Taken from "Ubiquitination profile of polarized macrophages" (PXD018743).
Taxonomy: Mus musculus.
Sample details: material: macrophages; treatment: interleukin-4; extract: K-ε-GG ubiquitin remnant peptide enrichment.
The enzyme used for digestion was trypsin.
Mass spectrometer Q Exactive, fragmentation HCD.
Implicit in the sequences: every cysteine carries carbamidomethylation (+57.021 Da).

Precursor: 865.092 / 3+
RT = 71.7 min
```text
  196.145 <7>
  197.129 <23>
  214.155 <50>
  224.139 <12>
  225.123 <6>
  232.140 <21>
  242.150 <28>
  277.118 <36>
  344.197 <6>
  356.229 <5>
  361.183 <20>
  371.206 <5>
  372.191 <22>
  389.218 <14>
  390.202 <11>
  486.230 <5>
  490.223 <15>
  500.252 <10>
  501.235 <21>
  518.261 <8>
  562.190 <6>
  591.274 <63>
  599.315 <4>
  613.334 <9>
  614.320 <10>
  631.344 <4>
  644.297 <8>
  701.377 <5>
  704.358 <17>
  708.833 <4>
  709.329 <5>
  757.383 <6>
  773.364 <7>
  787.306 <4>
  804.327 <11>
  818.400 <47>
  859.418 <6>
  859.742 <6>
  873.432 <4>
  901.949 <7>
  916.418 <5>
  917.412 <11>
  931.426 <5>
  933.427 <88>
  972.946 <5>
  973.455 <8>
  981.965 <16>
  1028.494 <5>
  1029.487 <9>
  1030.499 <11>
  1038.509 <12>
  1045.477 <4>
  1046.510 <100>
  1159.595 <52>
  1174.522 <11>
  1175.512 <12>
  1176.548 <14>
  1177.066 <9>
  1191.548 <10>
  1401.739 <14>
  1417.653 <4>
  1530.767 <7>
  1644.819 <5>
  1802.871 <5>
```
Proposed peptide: QLFELCGTNEK[GG]IIDNITEEGR (0.99)
Modifications: a diglycine remnant of ubiquitin on K11; Molecular formula: C109H177N31O40S; Monoisotopic mass: 2592.2490 Da; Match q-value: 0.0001; From protein: E3 ubiquitin-protein ligase RNF213 (Rnf213, E9Q555); Organism: Mus musculus; Order not fixed by the main ion series: Q1-L2, G20-R21
Ions assigned: 232.140 [y2]; 361.183 [y3]; 490.223 [y4]; 591.274 [y5]; 704.358 [y6]; 818.400 [y7]; 933.427 [y8]; 1046.510 [y9]; 1159.595 [y10]; 1401.739 [y11]; 701.377 [y11^2]; 1530.767 [y12]; 1644.819 [y13]; 873.432 [y14^2]; 901.949 [y15^2]; 981.965 [y16^2]; 1038.509 [y17^2]; 242.150 [b2]; 389.218 [b3]; 518.261 [b4]; 631.344 [b5]; 1028.494 [y9-H2O]; 1029.487 [y9-NH3]; 757.383 [y12-NH3^2]; 973.455 [y16-NH3^2]; 224.139 [b2-H2O]; 225.123 [b2-NH3]; 371.206 [b3-H2O]; 372.191 [b3-NH3]; 500.252 [b4-H2O]; 501.235 [b4-NH3]; 613.334 [b5-H2O]; 614.320 [b5-NH3]; 773.364 [b6-H2O]; 931.426 [b8-H2O]; 1045.477 [b9-H2O]; 1174.522 [b10-H2O]; 1175.512 [b10-NH3]; 1417.653 [b11-NH3]; 708.833 [b11-H2O^2]; 709.329 [b11-NH3^2]; 214.155 [a2]; 859.418 [prec-NH3^3]; 277.118 [FE internal]; 356.229 [K[GG]I internal]; 390.202 [LFE internal]; 486.230 [NEK[GG] internal]; 599.315 [NEK[GG]I internal]; 1030.499 [y9-NH3 isotope]